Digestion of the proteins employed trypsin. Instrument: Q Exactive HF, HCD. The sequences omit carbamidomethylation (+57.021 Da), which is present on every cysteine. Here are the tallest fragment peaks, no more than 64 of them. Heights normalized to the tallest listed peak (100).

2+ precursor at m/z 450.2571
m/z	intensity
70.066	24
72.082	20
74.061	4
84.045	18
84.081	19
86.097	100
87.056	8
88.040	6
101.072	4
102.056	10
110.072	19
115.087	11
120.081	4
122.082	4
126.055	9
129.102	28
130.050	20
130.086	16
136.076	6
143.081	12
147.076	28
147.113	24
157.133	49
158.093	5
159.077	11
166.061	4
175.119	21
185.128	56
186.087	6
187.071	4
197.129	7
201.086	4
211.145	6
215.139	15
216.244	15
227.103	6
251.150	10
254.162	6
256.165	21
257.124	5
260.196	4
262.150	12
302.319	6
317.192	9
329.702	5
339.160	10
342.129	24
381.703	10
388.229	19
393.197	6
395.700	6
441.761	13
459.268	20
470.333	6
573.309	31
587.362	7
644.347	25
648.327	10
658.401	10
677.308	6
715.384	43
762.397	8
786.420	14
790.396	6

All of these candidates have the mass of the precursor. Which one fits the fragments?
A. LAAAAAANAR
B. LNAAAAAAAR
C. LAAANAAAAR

It's C: LAAANAAAAR. Ion matches (b and y): 7 for A, 5 for B and 10 for C.

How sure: almost certain
Explained peaks:
* 86.097 = L/I immonium
* 185.128 = b2
* 157.133 = a2
* 715.384 = y8
* 573.309 = y6
* 644.347 = y7
* 256.165 = b3
* 175.119 = y1
* 459.268 = y5
* 388.229 = y4
* 786.420 = y9
* 143.081 = int AA
* 115.087 = int AA-CO
* 317.192 = y3
* 87.056 = N immonium
* 186.087 = int AN
* 257.124 = int AAN
* 158.093 = y1-NH3